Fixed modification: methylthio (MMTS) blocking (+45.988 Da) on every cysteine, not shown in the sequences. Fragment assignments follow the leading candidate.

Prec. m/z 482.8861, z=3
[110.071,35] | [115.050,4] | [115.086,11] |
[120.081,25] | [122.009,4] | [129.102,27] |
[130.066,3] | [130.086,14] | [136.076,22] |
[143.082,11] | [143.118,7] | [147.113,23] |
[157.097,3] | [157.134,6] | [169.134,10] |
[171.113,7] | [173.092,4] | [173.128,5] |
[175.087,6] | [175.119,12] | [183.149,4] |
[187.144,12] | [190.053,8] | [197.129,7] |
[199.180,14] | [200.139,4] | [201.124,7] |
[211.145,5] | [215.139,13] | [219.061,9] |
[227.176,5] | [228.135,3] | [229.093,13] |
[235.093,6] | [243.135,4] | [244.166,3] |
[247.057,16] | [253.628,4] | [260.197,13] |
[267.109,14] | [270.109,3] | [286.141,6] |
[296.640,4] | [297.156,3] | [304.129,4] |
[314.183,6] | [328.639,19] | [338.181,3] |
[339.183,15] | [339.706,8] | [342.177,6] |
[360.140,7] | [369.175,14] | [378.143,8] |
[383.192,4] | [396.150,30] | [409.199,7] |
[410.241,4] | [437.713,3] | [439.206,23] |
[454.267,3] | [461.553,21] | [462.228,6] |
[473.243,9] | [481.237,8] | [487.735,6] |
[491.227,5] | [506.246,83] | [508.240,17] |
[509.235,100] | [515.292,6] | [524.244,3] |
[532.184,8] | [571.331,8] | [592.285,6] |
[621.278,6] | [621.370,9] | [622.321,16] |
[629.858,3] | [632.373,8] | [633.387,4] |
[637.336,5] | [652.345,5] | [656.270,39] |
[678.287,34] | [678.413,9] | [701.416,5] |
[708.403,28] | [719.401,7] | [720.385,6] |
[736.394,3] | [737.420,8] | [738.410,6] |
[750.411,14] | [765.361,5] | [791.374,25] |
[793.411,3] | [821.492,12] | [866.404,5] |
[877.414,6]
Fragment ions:
- 110.07: Imm-H
- 129.10: y1-18
- 130.09: y1-17
- 143.12: internal LG-28
- 147.11: y1
- 171.11: internal LG
- 215.14: internal EL-28
- 219.06: internal PC-28
- 243.14: internal EL
- 247.06: internal PC
- 253.63: y4^2
- 260.20: y2
- 267.11: b2
- 270.11: internal GDP
- 286.14: internal LGD
- 328.64: b5^2
- 360.14: internal PCL
- 378.14: b3-18
- 383.19: internal LGDP
- 396.15: b3
- 409.20: y3
- 461.55: prec-64^3
- 481.24: a4
- 491.23: b4-18
- 506.25: y4
- 509.24: b4
- 621.28: y5
- 656.27: b5
- 678.29: y6
- 791.37: y7
Putative peptide: HEELM(+15.99)LGDPCLK, probability 99%
Modified residues: oxidation on M5
Precursor mass error: +0.8 ppm
Matched intensity: 52%
Backbone bonds with an ion: 10 of 11
Measured neutral mass: 1445.636 Da

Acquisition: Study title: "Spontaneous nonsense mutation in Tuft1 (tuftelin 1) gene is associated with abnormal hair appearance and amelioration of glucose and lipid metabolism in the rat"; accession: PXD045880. Sample source (organism): Rattus norvegicus. Sample details: strain: BXH6 recombinant inbred; material: liver; genotype: Tuft1 nonsense mutant. Enzyme: trypsin. Recorded with HCD fragmentation (instrument: Orbitrap Exploris 480).